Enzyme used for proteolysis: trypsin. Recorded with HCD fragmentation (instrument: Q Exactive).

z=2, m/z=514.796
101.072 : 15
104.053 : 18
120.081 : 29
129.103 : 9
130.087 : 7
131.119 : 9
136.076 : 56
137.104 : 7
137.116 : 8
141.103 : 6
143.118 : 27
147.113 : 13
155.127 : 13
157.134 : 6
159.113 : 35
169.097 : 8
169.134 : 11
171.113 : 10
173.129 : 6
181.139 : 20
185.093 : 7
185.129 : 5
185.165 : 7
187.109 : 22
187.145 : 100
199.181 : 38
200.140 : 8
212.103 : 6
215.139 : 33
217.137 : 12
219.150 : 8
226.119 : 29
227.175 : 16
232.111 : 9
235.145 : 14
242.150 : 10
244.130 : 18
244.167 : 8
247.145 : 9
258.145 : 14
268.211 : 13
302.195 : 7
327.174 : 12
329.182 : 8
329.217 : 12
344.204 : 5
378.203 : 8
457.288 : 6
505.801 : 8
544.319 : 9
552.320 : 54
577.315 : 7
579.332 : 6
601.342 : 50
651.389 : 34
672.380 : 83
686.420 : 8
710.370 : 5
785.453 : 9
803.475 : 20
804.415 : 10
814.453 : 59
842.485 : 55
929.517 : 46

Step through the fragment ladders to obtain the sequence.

In neutral form, the 2+ precursor at m/z 514.796 has a mass of 1027.577 Da.

From the C-terminus, the y series, with water plus one proton (19.018) as its origin:
y1 181.139: +162.121 = R(+6.02)
y2 344.204: +163.065 = Y
y3 457.288: +113.084 = L/I
y4 544.319: +87.031 = S
y5 601.342: +57.023 = G
y6 672.380: +71.038 = A
y8 842.485: +170.105 = a gap that fits A + V, or G + L/I (order open)
y9 929.517: +87.032 = S
From: last y ion; to: whole peptide (MH+); difference: 99.07 = V

Beginning at a proton (1.007), read the b ions from the N-terminus:
b2 187.109: +186.102 = a gap that fits S + V (order open)
b3 244.130: +57.021 = G

From b 244.130, y 672.380 and the neutral mass: 113.08 = L/I

The spectrum matches VSGLAGSIYR(+6), whose calculated mass is 1027.576 Da. The mass differences alone cannot distinguish L from I.

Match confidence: very high, 99%
Matched peaks:
- immonium Y, 136.076
- a2, 159.113
- b2-H2O, 169.097
- y1, 181.139
- b2, 187.109
- b3-H2O, 226.119
- internal GLA, 242.150
- b3, 244.130
- internal SGL, 258.145
- y2-NH3, 327.174
- internal SGLA, 329.182
- y2, 344.204
- y3, 457.288
- y4, 544.319
- y5, 601.342
- y6, 672.380
- y8, 842.485
- y9, 929.517